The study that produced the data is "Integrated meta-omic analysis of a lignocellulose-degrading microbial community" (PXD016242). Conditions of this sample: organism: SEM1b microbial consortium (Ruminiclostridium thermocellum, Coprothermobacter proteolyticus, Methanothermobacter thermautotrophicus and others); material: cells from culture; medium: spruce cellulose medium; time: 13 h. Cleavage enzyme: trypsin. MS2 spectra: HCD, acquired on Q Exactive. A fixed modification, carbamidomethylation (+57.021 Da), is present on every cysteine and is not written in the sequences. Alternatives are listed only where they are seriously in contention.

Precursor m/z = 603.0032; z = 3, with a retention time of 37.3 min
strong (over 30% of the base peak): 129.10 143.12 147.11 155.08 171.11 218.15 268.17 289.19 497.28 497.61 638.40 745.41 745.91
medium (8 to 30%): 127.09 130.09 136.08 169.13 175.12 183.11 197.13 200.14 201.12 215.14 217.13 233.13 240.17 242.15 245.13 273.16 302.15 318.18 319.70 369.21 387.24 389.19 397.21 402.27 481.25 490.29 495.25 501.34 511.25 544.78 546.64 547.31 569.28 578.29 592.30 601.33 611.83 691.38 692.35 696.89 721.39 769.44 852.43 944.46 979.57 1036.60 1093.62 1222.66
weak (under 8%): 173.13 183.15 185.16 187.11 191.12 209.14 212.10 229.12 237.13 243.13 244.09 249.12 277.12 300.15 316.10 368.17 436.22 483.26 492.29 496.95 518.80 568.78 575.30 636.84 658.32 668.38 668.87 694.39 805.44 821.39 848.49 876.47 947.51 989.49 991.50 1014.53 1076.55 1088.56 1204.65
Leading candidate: AVFPGIQ[Deamidated]GGPLMHVIAAK
How sure: confident
Next best: none
Calculated monoisotopic mass: 1805.9862 Da
Precursor error: +0.9 ppm
Intensity explained: 69%
Backbone bonds with an ion: 15 of 17
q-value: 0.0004
Precursor neutral mass: 1805.988 Da
Stretches of unproven order: A1-V2, P10-L11
Fragment assignments:
  127.09 internal-PG-CO
  129.10 y1-H2O
  130.09 y1-NH3
  143.12 a2
  147.11 y1
  155.08 internal-PG
  171.11 b2
  200.14 y2-H2O
  201.12 y2-NH3
  209.14 internal-HV-CO
  212.10 internal-GGP
  215.14 internal-IQ[Deamidated]-CO
  217.13 internal-FP-CO
  218.15 y2
  237.13 internal-HV
  243.13 internal-IQ[Deamidated]
  244.09 internal-Q[Deamidated]GG
  245.13 internal-FP
  268.17 internal-PGI
  289.19 y3
  300.15 internal-GIQ[Deamidated]
  302.15 internal-FPG
  318.18 b3
  319.70 y6²⁺
  368.17 internal-MHV
  397.21 internal-PGIQ[Deamidated]
  402.27 y4
  490.29 y9²⁺
  497.28 y15³⁺
  497.61 y15³⁺ isotope
  501.34 y5
  511.25 internal-PGIQ[Deamidated]GG
  518.80 y10²⁺
  547.31 y11²⁺
  611.83 y12²⁺
  638.40 y6
  668.38 y13²⁺
  668.87 y13²⁺ isotope
  696.89 y14²⁺
  745.41 y15²⁺
  745.91 y15²⁺ isotope
  769.44 y7
  979.57 y9
  1036.60 y10
  1093.62 y11
  1222.66 y12